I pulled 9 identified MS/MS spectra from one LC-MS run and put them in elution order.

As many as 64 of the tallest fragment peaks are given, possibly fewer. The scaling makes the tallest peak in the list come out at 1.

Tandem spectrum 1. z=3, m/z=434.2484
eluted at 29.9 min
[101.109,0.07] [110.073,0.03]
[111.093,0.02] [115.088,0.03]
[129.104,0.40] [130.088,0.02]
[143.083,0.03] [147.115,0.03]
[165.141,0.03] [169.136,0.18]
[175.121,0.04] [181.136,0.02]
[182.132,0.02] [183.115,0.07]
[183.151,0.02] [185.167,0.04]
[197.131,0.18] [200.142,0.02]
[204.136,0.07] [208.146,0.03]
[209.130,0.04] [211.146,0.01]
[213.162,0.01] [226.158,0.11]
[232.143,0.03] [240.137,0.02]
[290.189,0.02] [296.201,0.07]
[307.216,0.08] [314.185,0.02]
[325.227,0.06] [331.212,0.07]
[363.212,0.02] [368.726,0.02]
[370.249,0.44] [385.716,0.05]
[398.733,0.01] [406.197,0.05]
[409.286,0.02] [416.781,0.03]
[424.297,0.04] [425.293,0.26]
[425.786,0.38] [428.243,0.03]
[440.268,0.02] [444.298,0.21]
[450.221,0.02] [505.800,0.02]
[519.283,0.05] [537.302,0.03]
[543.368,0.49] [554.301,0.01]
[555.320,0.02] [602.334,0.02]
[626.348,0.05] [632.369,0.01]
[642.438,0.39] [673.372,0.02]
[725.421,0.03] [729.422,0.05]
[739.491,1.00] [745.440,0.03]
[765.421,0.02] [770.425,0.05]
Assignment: QVSEKPIISDGK (confidence 90%)
Fragment assignments:
147.115  y1
204.136  y2
406.197  y4
519.283  y5
632.369  y6
729.422  y7
537.302  y10(2+)
129.104  y1-H2O
130.088  y1-NH3
554.301  b5-H2O
765.421  b7-NH3
200.142  a2
428.243  prec-H2O(3+)
101.109  imm K
Probable second peptide in the scan: KPVVIVGR, 2+, precursor 434.30. Ions: y1 175.121, b2 226.158, y2 232.143, b3 325.227, y3 331.212, b4 424.297, y4 444.298, y5 543.368, y6 642.438, y7 739.491

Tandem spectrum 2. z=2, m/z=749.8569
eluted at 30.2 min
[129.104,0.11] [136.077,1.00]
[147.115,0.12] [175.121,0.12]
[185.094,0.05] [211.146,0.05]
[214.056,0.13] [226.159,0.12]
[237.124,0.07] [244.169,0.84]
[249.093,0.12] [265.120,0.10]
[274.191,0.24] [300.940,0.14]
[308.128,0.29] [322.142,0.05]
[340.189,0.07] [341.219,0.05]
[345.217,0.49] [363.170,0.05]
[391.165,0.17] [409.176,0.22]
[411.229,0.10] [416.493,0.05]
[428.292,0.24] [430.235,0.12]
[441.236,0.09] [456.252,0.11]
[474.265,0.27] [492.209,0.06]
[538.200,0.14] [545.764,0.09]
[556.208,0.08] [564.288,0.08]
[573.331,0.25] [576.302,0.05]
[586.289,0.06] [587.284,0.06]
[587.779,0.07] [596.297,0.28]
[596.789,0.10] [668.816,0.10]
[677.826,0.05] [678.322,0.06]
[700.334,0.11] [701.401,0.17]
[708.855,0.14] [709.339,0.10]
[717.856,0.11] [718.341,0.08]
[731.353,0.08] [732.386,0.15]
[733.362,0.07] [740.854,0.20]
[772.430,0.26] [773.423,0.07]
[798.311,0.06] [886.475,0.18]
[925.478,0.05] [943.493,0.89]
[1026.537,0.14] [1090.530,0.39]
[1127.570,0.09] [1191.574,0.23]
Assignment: SGYTM(ox)GNAQVETPK (confidence 99%)
Fragment assignments:
147.115  y1
244.169  y2
345.217  y3
474.265  y4
573.331  y5
772.430  y7
886.475  y8
943.493  y9
1090.530  y10
545.764  y10(2+)
1191.574  y11
596.297  y11(2+)
677.826  y12(2+)
308.128  b3
409.176  b4
556.208  b5
798.311  b8
129.104  y1-H2O
226.159  y2-H2O
456.252  y4-H2O
925.478  y9-H2O
1026.537  y10-CH4SO
587.284  y11-H2O(2+)
587.779  y11-NH3(2+)
668.816  y12-H2O(2+)
391.165  b4-H2O
538.200  b5-H2O
717.856  prec-CH4SO(2+)
740.854  prec-H2O(2+)
237.124  int(YT-CO)
249.093  int(TM(ox))
265.120  int(YT)
322.142  int(GYT)
136.077  imm Y

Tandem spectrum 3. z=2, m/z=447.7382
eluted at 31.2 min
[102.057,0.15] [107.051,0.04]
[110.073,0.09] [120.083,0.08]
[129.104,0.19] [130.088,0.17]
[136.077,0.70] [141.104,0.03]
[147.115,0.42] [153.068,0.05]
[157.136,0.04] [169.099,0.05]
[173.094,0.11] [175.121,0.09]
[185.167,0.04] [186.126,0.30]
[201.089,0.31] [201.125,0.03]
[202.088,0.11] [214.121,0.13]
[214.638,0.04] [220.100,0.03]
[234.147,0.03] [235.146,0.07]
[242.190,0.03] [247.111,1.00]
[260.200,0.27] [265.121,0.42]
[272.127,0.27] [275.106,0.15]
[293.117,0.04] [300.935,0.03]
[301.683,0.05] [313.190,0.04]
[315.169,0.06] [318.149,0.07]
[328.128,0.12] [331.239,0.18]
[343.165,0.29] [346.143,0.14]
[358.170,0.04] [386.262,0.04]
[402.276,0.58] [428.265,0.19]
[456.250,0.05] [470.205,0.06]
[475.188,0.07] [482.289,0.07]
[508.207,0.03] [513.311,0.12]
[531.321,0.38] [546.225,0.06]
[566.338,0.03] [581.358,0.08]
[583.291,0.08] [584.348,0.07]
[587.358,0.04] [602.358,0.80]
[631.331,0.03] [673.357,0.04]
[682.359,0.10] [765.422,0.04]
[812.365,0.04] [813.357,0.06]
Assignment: EYAEAAIK (confidence 99%)
Fragment assignments:
147.115  y1
260.200  y2
331.239  y3
402.276  y4
531.321  y5
602.358  y6
301.683  y6(2+)
765.422  y7
293.117  b2
129.104  y1-H2O
130.088  y1-NH3
242.190  y2-H2O
513.311  y5-H2O
584.348  y6-H2O
275.106  b2-H2O
346.143  b3-H2O
475.188  b4-H2O
546.225  b5-H2O
102.057  a1
265.121  a2
173.094  int(AE-CO)
201.089  int(AE)
272.127  int(AEA)
343.165  int(AEAA)
136.077  imm Y

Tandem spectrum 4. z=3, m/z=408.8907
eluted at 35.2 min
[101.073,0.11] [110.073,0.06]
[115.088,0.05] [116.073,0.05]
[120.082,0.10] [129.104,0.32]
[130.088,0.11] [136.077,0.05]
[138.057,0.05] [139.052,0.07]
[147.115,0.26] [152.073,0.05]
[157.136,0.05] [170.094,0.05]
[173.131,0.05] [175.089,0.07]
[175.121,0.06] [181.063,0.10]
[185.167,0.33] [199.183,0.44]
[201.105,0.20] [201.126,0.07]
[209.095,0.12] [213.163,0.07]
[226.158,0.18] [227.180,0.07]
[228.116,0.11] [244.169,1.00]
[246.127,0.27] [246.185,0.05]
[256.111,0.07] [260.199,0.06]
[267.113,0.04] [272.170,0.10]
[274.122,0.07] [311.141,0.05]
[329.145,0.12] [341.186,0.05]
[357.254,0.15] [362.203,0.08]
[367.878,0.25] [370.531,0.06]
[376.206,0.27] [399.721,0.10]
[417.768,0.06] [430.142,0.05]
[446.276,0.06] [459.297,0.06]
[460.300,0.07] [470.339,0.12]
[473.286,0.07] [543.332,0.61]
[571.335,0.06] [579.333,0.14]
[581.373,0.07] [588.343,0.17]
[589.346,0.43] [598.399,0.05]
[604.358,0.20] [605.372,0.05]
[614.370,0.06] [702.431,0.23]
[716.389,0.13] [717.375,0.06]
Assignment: NM(ox)EHVQIIPK (confidence 99%)
Fragment assignments:
147.115  y1
244.169  y2
357.254  y3
470.339  y4
598.399  y5
417.768  y7(2+)
129.104  y1-H2O
130.088  y1-NH3
226.158  y2-H2O
581.373  y5-NH3
473.286  y8-H2O(2+)
101.073  imm Q
110.073  imm H

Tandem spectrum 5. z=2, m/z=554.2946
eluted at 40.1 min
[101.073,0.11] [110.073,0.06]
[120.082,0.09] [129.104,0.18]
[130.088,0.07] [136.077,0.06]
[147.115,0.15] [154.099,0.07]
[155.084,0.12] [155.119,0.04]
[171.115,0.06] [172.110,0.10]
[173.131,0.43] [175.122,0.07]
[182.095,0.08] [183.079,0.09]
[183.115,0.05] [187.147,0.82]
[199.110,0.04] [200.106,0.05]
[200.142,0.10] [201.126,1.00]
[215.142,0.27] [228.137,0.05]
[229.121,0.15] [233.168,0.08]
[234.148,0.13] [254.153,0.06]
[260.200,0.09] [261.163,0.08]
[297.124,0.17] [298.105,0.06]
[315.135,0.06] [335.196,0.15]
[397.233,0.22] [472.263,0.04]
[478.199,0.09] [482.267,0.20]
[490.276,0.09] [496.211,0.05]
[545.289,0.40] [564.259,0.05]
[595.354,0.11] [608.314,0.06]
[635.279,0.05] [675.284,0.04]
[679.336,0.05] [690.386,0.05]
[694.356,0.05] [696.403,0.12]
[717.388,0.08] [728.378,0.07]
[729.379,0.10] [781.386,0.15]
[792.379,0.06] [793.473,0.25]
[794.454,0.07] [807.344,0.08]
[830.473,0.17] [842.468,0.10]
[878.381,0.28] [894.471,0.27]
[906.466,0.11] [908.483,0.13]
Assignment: QADPTLFTSK (confidence 99%)
Fragment assignments:
147.115  y1
234.148  y2
335.196  y3
482.267  y4
595.354  y5
696.403  y6
397.233  y7(2+)
908.483  y8
200.106  b2
315.135  b3
129.104  y1-H2O
130.088  y1-NH3
182.095  b2-H2O
183.079  b2-NH3
297.124  b3-H2O
298.105  b3-NH3
496.211  b5-NH3
608.314  b6-H2O
101.073  a1
172.110  a2
545.289  prec-H2O(2+)
120.082  imm F

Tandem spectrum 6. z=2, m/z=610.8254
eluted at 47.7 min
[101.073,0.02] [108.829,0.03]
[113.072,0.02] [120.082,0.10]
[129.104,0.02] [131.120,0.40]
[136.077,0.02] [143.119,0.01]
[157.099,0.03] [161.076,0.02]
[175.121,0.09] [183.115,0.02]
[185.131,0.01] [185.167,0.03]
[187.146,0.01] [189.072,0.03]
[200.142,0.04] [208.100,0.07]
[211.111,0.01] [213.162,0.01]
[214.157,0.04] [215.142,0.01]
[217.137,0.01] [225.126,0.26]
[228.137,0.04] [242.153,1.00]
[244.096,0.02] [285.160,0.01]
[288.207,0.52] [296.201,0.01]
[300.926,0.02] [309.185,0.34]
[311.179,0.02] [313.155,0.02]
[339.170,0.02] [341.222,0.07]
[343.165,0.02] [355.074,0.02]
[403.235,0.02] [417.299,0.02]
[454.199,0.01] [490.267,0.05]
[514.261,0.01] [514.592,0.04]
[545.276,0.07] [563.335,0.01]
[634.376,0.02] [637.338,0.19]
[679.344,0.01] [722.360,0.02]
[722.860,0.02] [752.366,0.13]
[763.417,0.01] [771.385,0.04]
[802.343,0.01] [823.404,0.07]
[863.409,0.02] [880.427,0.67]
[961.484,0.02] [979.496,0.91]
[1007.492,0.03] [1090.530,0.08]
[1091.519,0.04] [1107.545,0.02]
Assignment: LQVGADFSDIR (confidence 99%)
Fragment assignments:
175.121  y1
288.207  y2
403.235  y3
490.267  y4
637.338  y5
752.366  y6
823.404  y7
880.427  y8
979.496  y9
242.153  b2
341.222  b3
961.484  y9-H2O
1090.530  y10-NH3
545.276  y10-H2O(2+)
225.126  b2-NH3
214.157  a2
129.104  int(VG-CO)
157.099  int(VG)
200.142  int(QV-CO)
228.137  int(QV)
244.096  int(GAD)
285.160  int(QVG)
343.165  int(VGAD)
101.073  imm Q
120.082  imm F

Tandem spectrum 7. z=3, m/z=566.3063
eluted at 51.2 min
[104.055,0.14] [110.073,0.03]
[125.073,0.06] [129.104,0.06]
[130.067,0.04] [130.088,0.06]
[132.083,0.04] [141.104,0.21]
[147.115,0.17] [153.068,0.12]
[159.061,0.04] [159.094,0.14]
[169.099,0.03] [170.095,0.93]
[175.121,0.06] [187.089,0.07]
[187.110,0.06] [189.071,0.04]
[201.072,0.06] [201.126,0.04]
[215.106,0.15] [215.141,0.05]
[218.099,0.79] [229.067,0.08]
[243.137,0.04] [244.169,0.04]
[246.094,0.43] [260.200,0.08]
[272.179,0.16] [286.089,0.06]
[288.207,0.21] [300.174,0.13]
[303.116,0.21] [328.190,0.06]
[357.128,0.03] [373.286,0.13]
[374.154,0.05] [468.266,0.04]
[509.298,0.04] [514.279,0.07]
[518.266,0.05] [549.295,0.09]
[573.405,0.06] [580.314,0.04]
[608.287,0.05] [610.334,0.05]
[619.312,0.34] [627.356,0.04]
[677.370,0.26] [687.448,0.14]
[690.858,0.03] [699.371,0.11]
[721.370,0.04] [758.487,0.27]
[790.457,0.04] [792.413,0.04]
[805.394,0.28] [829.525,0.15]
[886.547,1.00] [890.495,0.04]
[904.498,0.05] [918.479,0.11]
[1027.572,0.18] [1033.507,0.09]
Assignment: LWLENHNIPYIER (confidence 90%)
Fragment assignments:
175.121  y1
580.314  y4
677.370  y5
790.457  y6
904.498  y7
699.371  y11(2+)
792.413  y12(2+)
300.174  b2
690.858  y11-NH3(2+)
272.179  a2
110.073  imm H
159.094  imm W

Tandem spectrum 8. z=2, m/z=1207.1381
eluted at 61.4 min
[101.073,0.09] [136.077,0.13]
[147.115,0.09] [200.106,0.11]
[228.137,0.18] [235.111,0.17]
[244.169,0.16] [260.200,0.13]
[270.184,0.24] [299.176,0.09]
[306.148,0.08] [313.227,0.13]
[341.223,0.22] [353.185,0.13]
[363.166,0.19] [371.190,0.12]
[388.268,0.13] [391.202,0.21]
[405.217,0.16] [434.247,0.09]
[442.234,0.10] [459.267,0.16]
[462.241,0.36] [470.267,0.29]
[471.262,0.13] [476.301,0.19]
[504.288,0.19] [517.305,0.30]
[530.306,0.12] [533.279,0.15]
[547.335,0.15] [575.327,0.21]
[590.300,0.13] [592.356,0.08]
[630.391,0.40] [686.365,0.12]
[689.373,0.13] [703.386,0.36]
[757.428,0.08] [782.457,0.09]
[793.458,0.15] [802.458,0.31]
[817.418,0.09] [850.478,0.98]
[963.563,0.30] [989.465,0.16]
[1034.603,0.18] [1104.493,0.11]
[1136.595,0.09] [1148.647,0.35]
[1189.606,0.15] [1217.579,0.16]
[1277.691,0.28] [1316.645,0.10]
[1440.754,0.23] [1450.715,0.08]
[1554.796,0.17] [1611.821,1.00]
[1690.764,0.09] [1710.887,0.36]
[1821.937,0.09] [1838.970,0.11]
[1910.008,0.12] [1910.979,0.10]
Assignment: IGVAYAQVGNYENAIGYLEQIK (confidence 99%)
Fragment assignments:
147.115  y1
260.200  y2
517.305  y4
630.391  y5
793.458  y6
850.478  y7
963.563  y8
1034.603  y9
1148.647  y10
1277.691  y11
1440.754  y12
1554.796  y13
1611.821  y14
1710.887  y15
270.184  b3
341.223  b4
504.288  b5
575.327  b6
703.386  b7
802.458  b8
1136.595  b11
1450.715  b14
1821.937  y16-NH3
686.365  b7-NH3
313.227  a4
547.335  a6
200.106  int(AQ)
228.137  int(QV)
235.111  int(AY)
299.176  int(AQV)
306.148  int(AYA)
391.202  int(GVAY)
405.217  int(VAYA)
462.241  int(YAQV)
101.073  imm Q
136.077  imm Y

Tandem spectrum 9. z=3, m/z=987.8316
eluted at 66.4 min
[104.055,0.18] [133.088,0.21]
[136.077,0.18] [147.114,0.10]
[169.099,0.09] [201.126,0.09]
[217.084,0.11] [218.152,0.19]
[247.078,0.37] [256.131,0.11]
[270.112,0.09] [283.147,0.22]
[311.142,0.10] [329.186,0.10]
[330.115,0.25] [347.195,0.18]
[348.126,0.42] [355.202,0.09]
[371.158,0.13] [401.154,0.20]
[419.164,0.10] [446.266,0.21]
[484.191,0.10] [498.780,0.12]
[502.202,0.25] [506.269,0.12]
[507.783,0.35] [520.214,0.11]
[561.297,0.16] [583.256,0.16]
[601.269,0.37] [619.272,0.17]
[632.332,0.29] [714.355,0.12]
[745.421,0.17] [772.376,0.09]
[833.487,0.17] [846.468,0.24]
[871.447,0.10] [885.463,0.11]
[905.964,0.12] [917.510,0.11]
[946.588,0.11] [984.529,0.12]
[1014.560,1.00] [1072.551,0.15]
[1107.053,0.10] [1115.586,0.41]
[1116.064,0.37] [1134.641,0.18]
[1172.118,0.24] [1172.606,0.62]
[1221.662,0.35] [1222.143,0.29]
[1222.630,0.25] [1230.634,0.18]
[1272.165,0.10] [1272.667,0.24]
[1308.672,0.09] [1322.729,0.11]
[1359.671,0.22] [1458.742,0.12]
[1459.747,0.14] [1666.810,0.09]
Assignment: MDTATVISGYLHDVVEDTPATLADVEAK (confidence 99%)
Fragment assignments:
147.114  y1
218.152  y2
347.195  y3
446.266  y4
561.297  y5
632.332  y6
745.421  y7
846.468  y8
917.510  y9
1014.560  y10
507.783  y10(2+)
1230.634  y12
1359.671  y13
1458.742  y14
1172.118  y22(2+)
1272.165  y24(2+)
247.078  b2
348.126  b3
419.164  b4
520.214  b5
201.126  y2-NH3
329.186  y3-H2O
498.780  y10-H2O(2+)
1107.053  y21-NH3(2+)
330.115  b3-H2O
401.154  b4-H2O
502.202  b5-H2O
601.269  b6-H2O
714.355  b7-H2O
169.099  int(PA)
217.084  int(DT)
104.055  imm M
136.077  imm Y
1272.667  y24(2+) isotope
1459.747  y14 isotope
Probable second peptide in the scan: YFDNNTSGMITLLEVMK, 2+, precursor 988.50. Ions: b2 311.142, y4 506.269, y7 833.487, y10 1134.641, y12 1322.729

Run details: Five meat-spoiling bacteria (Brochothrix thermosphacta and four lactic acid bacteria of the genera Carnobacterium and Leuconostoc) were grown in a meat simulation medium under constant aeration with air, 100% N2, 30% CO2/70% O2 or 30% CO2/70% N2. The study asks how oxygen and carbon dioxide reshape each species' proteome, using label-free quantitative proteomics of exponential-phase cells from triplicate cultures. The sample: material: bacterial cells; medium: meat simulation medium; time: exponential growth phase. Digestion enzyme: trypsin. Instrument: Q Exactive HF-X; fragmentation: HCD.